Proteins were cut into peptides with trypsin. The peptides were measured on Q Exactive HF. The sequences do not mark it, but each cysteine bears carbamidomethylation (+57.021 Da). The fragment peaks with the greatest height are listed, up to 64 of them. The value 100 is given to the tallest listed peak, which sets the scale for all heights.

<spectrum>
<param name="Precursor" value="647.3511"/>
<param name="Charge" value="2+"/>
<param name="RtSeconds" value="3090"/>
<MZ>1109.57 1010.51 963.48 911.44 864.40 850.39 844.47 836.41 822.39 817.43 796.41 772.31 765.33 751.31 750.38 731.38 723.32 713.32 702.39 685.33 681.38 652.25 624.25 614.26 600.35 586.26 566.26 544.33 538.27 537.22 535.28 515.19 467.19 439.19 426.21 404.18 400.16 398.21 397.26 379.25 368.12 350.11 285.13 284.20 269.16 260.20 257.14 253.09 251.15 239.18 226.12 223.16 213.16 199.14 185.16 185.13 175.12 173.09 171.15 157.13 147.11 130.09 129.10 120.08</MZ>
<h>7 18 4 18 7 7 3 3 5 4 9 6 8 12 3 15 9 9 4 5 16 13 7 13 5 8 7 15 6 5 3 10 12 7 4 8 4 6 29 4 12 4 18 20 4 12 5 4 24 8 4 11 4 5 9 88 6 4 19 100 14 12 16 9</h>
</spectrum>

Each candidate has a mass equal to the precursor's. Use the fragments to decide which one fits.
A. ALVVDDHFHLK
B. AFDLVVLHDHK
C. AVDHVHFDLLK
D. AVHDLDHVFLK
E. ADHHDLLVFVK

Candidate A: ALVVDDHFHLK. Tally of matched b and y ions: 12 for A, 1 for B, 2 for C, 2 for D and 1 for E.

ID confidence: near certain
Ion assignments:
m/z 147.11: y1
m/z 260.20: y2
m/z 397.26: y3
m/z 544.33: y4
m/z 681.38: y5
m/z 796.41: y6
m/z 911.44: y7
m/z 1010.51: y8
m/z 1109.57: y9
m/z 185.13: b2
m/z 284.20: b3
m/z 750.38: b7
m/z 129.10: y1-H2O
m/z 130.09: y1-NH3
m/z 379.25: y3-H2O
m/z 157.13: a2
m/z 171.15: internal-VV-CO
m/z 185.16: internal-LV-CO
m/z 199.14: internal-VV
m/z 213.16: internal-LV
m/z 223.16: internal-HL-CO
m/z 251.15: internal-HL
m/z 253.09: internal-DH
m/z 257.14: internal-HF-CO
m/z 285.13: internal-HF
m/z 368.12: internal-DDH
m/z 400.16: internal-DHF
m/z 467.19: internal-VDDH
m/z 515.19: internal-DDHF
m/z 535.28: internal-HFHL
m/z 537.22: internal-DHFH
m/z 120.08: F immonium